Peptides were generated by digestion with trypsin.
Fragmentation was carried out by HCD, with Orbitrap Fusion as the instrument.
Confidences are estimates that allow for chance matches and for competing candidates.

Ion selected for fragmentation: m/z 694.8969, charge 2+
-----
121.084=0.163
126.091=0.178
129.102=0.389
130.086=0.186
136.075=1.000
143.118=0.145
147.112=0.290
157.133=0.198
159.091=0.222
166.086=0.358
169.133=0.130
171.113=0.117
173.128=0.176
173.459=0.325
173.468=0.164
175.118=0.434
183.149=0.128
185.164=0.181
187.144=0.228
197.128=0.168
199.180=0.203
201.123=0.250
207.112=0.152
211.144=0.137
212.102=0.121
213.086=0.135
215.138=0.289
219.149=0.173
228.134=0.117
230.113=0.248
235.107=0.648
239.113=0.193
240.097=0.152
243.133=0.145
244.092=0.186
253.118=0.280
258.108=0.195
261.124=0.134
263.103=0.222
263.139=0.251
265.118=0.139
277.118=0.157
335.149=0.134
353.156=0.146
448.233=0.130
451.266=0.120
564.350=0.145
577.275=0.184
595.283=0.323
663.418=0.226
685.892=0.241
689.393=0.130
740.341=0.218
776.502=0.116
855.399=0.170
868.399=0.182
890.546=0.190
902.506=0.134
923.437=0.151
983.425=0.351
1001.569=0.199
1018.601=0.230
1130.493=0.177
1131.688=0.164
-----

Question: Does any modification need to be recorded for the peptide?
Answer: No modification to report.

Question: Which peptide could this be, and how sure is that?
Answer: QEIQNLVILYR (very strong)

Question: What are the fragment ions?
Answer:
y1 +R 175.12
y3 +LY 451.27
y4 +I 564.35
y5 +V 663.42
y6 +L 776.50
y7 +N 890.55
y8 +Q 1018.60
y9 +I 1131.69
b2 +QE 258.11
y8-NH3 1001.57
b2-H2O 240.10
b5-H2O 595.28
a2 230.11
precursor-H2O++ 685.89
immonium Y 136.08